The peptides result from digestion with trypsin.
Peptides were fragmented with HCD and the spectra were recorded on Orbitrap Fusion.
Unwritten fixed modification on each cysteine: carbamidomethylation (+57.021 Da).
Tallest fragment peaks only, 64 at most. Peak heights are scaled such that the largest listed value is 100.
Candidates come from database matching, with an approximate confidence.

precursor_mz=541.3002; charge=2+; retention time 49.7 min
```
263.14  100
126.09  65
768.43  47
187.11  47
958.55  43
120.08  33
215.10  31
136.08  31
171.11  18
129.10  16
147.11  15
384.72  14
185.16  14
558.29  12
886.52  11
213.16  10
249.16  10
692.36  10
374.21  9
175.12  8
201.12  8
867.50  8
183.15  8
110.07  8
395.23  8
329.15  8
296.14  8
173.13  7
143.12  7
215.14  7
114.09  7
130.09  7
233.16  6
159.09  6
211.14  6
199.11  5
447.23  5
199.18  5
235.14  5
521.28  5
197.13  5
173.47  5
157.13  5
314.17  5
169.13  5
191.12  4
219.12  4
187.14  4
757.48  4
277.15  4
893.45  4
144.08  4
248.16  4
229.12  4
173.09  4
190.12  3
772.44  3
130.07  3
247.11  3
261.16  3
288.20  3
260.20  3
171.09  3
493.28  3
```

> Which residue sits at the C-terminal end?
Lysine [K].

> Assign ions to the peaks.
y1 +K = 147.11 | y2 +T = 248.16 | y3 +F = 395.23 | y4 +Y = 558.29 | y6 +PI = 768.43 | y6^2+ = 384.72 | y7 +V = 867.50 | b2 +DV = 215.10 | b3 +V = 314.17 | y1-H2O = 129.10 | y1-NH3 = 130.09 | a2 = 187.11 | int(PIY) = 374.21 | int(PIYF) = 521.28 | imm. F = 120.08 | imm. Y = 136.08

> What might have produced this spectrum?
DVVPIYFTK (almost certain, 99%)